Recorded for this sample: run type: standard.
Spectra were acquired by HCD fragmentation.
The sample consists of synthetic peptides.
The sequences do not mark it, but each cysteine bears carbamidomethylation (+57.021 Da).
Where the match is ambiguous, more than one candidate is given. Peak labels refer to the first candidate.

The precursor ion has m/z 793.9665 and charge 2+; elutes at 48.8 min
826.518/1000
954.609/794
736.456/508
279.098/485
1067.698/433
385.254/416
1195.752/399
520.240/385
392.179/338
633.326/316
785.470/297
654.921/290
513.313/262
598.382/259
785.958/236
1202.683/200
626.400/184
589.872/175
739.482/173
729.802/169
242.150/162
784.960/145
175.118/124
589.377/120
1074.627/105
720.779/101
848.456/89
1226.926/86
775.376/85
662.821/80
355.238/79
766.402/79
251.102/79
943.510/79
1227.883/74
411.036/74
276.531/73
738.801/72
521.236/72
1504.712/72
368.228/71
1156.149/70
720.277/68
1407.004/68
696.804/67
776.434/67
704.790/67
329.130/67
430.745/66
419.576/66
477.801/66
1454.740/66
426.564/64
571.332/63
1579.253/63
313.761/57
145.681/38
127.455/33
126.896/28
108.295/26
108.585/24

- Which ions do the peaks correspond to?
  y(1) +R = 175.118 | y(3) +PI = 385.254 | y(4) +Q = 513.313 | y(5) +L = 626.400 | y(6) +L = 739.482 | y(7) +S = 826.518 | y(8) +K = 954.609 | y(8)^2+ = 477.801 | y(9) +L = 1067.698 | y(10) +Q = 1195.752 | y(10)^2+ = 598.382 | y(11)^2+ +I = 654.921 | y(12)^2+ +Y = 736.456 | b(2) +DY = 279.098 | b(3) +I = 392.179 | b(4) +Q = 520.240 | b(5) +L = 633.326 | b(7) +KS = 848.456 | b(9) +LL = 1074.627 | b(10) +Q = 1202.683 | y(3)-NH3 = 368.228 | y(10)-H2O^2+ = 589.377 | y(10)-NH3^2+ = 589.872 | b(8)-H2O = 943.510 | a(2) = 251.102 | parent-H2O^2+ = 784.960 | IQ internal = 242.150

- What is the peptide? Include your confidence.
  1. DYIQLKSLLQPIR | 99%

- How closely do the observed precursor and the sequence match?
  Calculated m/z: 793.9669; error: -0.5 ppm.